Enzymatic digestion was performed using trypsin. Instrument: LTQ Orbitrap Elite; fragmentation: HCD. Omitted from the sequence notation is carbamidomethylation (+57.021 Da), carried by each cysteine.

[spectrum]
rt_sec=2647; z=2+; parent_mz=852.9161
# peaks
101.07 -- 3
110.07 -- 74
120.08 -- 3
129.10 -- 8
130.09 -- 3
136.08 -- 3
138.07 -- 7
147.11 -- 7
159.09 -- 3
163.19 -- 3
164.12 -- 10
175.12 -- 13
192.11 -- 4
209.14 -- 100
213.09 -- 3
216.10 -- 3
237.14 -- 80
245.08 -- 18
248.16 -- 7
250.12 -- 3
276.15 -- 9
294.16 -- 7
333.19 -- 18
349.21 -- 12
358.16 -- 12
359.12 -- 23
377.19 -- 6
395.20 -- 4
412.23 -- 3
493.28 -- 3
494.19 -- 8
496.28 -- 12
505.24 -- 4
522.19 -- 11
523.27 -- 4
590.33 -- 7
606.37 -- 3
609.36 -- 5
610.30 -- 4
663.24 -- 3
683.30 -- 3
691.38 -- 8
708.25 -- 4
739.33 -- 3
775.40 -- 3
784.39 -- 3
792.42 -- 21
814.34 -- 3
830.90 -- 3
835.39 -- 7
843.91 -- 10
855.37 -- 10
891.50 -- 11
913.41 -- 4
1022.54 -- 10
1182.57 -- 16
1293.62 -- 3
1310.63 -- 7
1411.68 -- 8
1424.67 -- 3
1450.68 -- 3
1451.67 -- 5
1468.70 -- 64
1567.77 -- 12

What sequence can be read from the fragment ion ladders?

The uncharged mass of the precursor at m/z 852.9161 (2+) is 1703.818 Da.

y ladder (C-terminus first), start = water + proton (19.018):
y1 175.12: +156.10 = R
y? 590.33: +415.21 = a gap of unknown composition
y? 691.38: +101.05 = T
y? 792.42: +101.04 = T
y? 891.50: +99.08 = V
y? 1022.54: +131.04 = M
y? 1182.57: +160.03 = C(+57.02)
y? 1310.63: +128.06 = Q
y? 1411.68: +101.05 = T
y? 1468.70: +57.02 = G
y? 1567.77: +99.07 = V
Between the last y ion and the whole peptide (MH+): 137.05 = H

b series, N-terminal end first, starting from the mass of a proton (1.007):
b2 237.14: +236.13 = possibly H + V (order not shown)
b3 294.16: +57.02 = G
b4 395.20: +101.04 = T
b5 523.27: +128.07 = Q
b6 683.30: +160.03 = C(+57.02)
b7 814.34: +131.04 = M
b8 913.41: +99.07 = V

That gives HVGTQCMVTT[gap 415.21]R; these steps do not settle the rest.

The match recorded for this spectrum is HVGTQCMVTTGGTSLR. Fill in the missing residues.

415.21 = GGTSL (calculated 415.207)
Calculated mass 1703.808 Da; observed 1703.818 Da.

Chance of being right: 99%
Annotation:
- 175.12: y(1)
- 590.33: y(6)
- 691.38: y(7)
- 792.42: y(8)
- 891.50: y(9)
- 1022.54: y(10)
- 1182.57: y(11)
- 1310.63: y(12)
- 1411.68: y(13)
- 1468.70: y(14)
- 1567.77: y(15)
- 784.39: y(15)++
- 237.14: b(2)
- 294.16: b(3)
- 395.20: b(4)
- 523.27: b(5)
- 683.30: b(6)
- 814.34: b(7)
- 913.41: b(8)
- 775.40: y(8)-NH3
- 1450.68: y(14)-H2O
- 1451.67: y(14)-NH3
- 276.15: b(3)-H2O
- 377.19: b(4)-H2O
- 209.14: a(2)
- 843.91: parent-H2O++
- 216.10: internal TGG
- 101.07: imm(Q)
- 110.07: imm(H)